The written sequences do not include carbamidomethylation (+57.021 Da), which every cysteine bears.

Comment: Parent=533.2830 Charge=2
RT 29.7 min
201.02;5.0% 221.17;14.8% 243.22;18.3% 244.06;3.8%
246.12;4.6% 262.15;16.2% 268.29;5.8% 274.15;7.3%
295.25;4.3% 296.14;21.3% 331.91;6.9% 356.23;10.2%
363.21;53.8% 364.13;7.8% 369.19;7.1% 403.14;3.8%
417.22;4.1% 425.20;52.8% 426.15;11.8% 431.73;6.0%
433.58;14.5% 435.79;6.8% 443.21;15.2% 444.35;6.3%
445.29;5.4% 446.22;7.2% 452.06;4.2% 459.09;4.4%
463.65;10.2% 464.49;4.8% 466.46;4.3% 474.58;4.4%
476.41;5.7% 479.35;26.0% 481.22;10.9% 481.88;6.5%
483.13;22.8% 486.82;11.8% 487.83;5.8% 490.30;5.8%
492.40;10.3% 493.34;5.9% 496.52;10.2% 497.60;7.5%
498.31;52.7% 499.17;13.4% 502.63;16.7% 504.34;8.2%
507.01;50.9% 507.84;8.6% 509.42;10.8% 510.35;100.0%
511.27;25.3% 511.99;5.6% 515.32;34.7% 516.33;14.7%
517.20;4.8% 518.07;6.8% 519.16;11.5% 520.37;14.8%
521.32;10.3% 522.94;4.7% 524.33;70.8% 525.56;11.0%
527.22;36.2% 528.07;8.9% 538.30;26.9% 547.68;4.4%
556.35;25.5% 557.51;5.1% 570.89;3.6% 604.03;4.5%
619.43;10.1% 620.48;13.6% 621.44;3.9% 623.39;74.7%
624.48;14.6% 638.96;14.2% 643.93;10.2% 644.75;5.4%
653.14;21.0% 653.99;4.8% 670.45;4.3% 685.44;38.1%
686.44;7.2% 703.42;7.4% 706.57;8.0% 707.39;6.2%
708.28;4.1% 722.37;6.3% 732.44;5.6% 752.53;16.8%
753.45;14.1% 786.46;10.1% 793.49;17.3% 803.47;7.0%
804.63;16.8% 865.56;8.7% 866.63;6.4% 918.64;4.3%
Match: EALELFTSR
Estimated probability: 99%
Also possible: none close
Modified residues: none
Elemental formula: C47H76N12O16
Error: +1.1 ppm
Matched intensity: 43%
Bonds covered: 6 of 8
Neutral mass: 1064.551 Da
Stretches of unproven order: E1-A2, S8-R9
Identified fragments: 262.15 -> y2, 296.14 -> b3-H2O, 363.21 -> y3, 364.13 -> y3+i, 425.20 -> b4-H2O, 426.15 -> b4-H2O+i, 443.21 -> b4, 444.35 -> b4+i, 510.35 -> y4, 511.27 -> y4+i, 524.33 -> parent-H2O²⁺, 538.30 -> b5-H2O, 556.35 -> b5, 557.51 -> b5+i, 623.39 -> y5, 624.48 -> y5+i, 685.44 -> b6-H2O, 686.44 -> b6-H2O+i, 703.42 -> b6, 752.53 -> y6, 786.46 -> b7-H2O, 865.56 -> y7, 918.64 -> y8-H2O

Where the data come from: In terms of species, the sample is from Eubacterium limosum. The sample: strain: ATCC 8486; genome: CP019962.1; material: cells; treatment: gamma-butyrobetaine as growth substrate; dose: 50 mM; medium: defined anaerobic low salt medium. Protease used: trypsin. The instrument was Orbitrap Fusion. MS2 resolution: low (0.5 m/z tolerance).